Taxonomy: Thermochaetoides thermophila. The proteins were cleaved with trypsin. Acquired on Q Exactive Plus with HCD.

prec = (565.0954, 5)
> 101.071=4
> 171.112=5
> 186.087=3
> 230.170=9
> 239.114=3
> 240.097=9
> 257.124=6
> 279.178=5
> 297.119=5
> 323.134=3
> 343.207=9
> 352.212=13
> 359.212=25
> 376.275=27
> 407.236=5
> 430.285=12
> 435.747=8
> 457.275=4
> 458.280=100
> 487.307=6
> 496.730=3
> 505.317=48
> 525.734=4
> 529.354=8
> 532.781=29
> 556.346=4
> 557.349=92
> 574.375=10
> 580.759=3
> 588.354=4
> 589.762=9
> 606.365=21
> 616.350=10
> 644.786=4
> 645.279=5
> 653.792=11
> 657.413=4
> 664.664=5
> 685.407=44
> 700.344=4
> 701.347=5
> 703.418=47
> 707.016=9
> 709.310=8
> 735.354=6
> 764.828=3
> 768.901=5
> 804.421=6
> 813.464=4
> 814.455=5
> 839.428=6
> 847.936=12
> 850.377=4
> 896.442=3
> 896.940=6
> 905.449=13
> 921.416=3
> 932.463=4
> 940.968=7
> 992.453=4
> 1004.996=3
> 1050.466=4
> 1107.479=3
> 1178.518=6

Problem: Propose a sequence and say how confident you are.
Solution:
1. (+229.16)-EVVQQGAADSAARPHDEQPTEK(+229.16) (0.99)

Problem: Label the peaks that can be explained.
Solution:
376.275  y1
505.317  y2
606.365  y3
703.418  y4
352.212  y4 2+
768.901  y11 2+
804.421  y12 2+
847.936  y13 2+
905.449  y14 2+
940.968  y15 2+
1004.996  y17 2+
359.212  b1
458.280  b2
557.349  b3
685.407  b4
813.464  b5
707.016  b18 3+
487.307  y2-H2O
588.354  y3-H2O
343.207  y4-H2O 2+
814.455  y5-NH3
407.236  y5-H2O 2+
839.428  y13-NH3 2+
896.442  y14-H2O 2+
896.940  y14-NH3 2+
932.463  y15-NH3 2+
430.285  a2
529.354  a3
657.413  a4
186.087  internal-QG
257.124  internal-QQ
101.071  imm Q
230.170  tag ion

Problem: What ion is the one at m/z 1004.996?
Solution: You are looking at y17 2+ at m/z 1004.996, which corresponds to the last 17 residues (GAADSAARPHDEQPTEK), charge 2+.

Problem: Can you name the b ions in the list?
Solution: b1, b2, b3, b4, b5 and b18.

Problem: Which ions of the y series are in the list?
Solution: y1, y2, y3, y4, y11, y12, y13, y14, y15 and y17.

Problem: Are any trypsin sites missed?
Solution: Zero missed sites.